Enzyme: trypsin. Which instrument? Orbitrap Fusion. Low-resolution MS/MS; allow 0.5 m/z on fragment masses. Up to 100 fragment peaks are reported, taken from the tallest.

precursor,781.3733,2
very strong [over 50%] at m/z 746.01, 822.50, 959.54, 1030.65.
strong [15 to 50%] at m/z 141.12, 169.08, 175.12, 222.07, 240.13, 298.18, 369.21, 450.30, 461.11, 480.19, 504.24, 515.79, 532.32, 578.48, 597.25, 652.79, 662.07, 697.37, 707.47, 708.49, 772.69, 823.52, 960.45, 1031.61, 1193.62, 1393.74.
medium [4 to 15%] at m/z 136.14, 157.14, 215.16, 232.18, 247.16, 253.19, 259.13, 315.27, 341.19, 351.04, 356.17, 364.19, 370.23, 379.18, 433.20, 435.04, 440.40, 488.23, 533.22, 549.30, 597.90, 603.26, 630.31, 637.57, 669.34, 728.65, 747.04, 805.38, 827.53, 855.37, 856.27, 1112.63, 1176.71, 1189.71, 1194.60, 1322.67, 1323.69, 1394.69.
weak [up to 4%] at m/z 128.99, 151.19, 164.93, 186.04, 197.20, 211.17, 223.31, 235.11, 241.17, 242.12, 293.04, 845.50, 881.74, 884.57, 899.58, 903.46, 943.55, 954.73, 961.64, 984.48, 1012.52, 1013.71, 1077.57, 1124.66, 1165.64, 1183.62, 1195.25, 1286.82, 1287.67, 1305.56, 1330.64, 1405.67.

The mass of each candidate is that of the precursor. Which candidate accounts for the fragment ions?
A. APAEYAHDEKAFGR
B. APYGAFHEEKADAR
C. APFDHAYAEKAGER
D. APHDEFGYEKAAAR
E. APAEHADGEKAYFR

Choice A (APAEYAHDEKAFGR).

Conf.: 0.99
Fragment matches: 746.01 -> y13++ | 959.54 -> y8 | 1030.65 -> y9 | 822.50 -> y7 | 662.07 -> y11++ | 1193.62 -> y10 | 369.21 -> b4 | 169.08 -> b2 | 141.12 -> a2 | 772.69 -> prec-H2O++ | 597.25 -> y10++ | 707.47 -> y6 | 697.37 -> y12++ | 504.24 -> a5 | 240.13 -> b3 | 960.45 -> y8 isotope | 1031.61 -> y9 isotope | 578.48 -> y5 | 515.79 -> y9++ | 1393.74 -> y12 | 222.07 -> b3-H2O | 532.32 -> b5 | 823.52 -> y7 isotope | 450.30 -> y4 | 175.12 -> y1 | 379.18 -> y3 | 855.37 -> b8 | 1322.67 -> y11 | 1194.60 -> y10 isotope | 232.18 -> y2 | 341.19 -> a4 | 805.38 -> y7-NH3 | 603.26 -> b6 | 1394.69 -> y12 isotope | 433.20 -> y4-NH3 | 1323.69 -> y11 isotope | 370.23 -> b4 isotope | 215.16 -> y2-NH3 | 827.53 -> a8 | 1112.63 -> b10 | 533.22 -> b5 isotope | 856.27 -> b8 isotope | 157.14 -> y1-H2O | 136.14 -> Y immonium | 1176.71 -> y10-NH3 | 1183.62 -> b11 | 984.48 -> b9 | 151.19 -> b2-H2O | 1165.64 -> b11-H2O | 1012.52 -> y9-H2O | 1330.64 -> b12 | 1305.56 -> y11-NH3